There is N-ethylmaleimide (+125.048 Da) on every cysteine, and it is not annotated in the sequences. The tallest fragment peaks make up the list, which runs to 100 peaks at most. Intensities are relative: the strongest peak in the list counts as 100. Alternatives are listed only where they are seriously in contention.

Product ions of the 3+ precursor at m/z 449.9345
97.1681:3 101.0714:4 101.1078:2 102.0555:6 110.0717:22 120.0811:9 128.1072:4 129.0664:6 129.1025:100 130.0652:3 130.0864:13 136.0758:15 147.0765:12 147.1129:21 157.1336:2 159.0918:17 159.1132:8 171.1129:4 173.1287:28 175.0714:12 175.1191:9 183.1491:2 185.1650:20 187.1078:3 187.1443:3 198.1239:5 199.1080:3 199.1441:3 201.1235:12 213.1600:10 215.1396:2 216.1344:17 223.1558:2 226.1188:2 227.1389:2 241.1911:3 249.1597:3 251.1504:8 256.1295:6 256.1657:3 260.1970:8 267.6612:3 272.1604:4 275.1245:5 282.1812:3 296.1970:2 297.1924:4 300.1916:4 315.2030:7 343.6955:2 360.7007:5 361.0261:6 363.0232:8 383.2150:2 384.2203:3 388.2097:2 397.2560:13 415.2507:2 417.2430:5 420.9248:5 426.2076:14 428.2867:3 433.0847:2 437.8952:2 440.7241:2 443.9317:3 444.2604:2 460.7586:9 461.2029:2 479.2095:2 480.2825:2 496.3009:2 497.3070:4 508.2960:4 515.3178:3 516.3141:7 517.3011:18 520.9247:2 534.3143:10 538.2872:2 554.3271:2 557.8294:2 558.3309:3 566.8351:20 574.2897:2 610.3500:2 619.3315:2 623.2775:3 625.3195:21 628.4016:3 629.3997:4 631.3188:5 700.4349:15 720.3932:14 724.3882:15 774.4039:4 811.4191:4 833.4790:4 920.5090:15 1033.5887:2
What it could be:
1. SKVLSIWHHLK: 99%
Modified residues: none; Error: -0.5 ppm; Explained intensity: 52%; Bond coverage: 10 of 10; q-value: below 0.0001; Measured neutral mass: 1346.782 Da
Annotated peaks: 101.11 -> immonium K | 110.07 -> immonium H | 129.10 -> y1-H2O | 130.09 -> y1-NH3 | 147.11 -> y1 | 159.09 -> immonium W | 198.12 -> b2-H2O | 199.11 -> b2-NH3 | 216.13 -> b2 | 249.16 -> b5-H2O 2+ | 260.20 -> y2 | 267.66 -> y4 2+ | 282.18 -> internal-VLS-H2O | 297.19 -> b3-H2O | 300.19 -> internal-VLS | 315.20 -> b3 | 360.70 -> y5 2+ | 388.21 -> internal-HHL | 397.26 -> y3 | 417.24 -> y6 2+ | 420.92 -> y10 3+ | 428.29 -> b4 | 443.93 -> p-H2O 3+ | 444.26 -> p-NH3 3+ | 460.76 -> y7 2+ | 461.20 -> internal-WHH | 497.31 -> b5-H2O | 508.30 -> y8-H2O 2+ | 515.32 -> b5 | 517.30 -> y8 2+ | 534.31 -> y4 | 557.83 -> y9-H2O 2+ | 558.33 -> y9-H2O 2+ isotope | 566.84 -> y9 2+ | 574.29 -> internal-IWHH | 628.40 -> b6 | 720.39 -> y5 | 833.48 -> y6 | 920.51 -> y7 | 1033.59 -> y8

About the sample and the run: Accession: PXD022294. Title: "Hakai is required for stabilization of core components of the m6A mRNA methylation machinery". Material from Drosophila melanogaster was analysed. Experimental condition: strain: S2R+; material: cells; genotype: control knockdown (lacZ dsRNA). For digestion, trypsin was used. The instrument was Q Exactive Plus, and the fragmentation method was HCD.